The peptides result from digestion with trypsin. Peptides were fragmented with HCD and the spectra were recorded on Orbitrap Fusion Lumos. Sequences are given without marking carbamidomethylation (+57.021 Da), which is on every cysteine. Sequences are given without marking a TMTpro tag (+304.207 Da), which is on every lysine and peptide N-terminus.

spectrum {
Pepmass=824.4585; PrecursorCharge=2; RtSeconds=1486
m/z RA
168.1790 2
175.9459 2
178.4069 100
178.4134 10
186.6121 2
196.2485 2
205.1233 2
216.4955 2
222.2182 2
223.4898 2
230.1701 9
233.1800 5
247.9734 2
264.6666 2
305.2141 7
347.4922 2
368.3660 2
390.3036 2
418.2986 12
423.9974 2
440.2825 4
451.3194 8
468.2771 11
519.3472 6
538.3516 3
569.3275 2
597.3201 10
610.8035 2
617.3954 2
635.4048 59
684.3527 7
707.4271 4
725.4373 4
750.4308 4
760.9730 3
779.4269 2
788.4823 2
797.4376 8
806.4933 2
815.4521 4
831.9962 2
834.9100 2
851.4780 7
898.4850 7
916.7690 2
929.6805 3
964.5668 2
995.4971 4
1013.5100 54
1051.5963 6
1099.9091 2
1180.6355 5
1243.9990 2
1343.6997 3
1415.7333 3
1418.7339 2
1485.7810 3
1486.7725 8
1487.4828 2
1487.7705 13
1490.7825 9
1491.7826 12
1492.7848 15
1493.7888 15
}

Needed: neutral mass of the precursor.
Evaluating 2 × (m/z − 1.00728) gives 1646.902 Da.

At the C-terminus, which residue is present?
Lysine, i.e. K.

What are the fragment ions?
m/z 451.3194: y(1)
m/z 538.3516: y(2)
m/z 635.4048: y(3)
m/z 750.4308: y(4)
m/z 851.4780: y(5)
m/z 964.5668: y(6)
m/z 1051.5963: y(7)
m/z 1180.6355: y(8)
m/z 468.2771: b(1)
m/z 597.3201: b(2)
m/z 684.3527: b(3)
m/z 797.4376: b(4)
m/z 898.4850: b(5)
m/z 1013.5100: b(6)
m/z 617.3954: y(3)-H2O
m/z 779.4269: b(4)-H2O
m/z 995.4971: b(6)-H2O
m/z 440.2825: a(1)
m/z 569.3275: a(2)
m/z 815.4521: precursor-H2O++
m/z 305.2141: intact tag

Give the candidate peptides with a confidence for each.
YESLTDPSK
Confidence in the match: 99%

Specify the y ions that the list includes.
y1, y2, y3, y4, y5, y6, y7 and y8.

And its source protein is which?
Heat shock protein HSP 90-alpha A2 (HSP90AA2P, Q14568), residues 61 to 69; the same sequence is also encoded elsewhere (other genes: 5).

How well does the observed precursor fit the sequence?
Compared with the calculated m/z (824.4579), the error amounts to +0.7 ppm.

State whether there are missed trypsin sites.
No missed cleavages.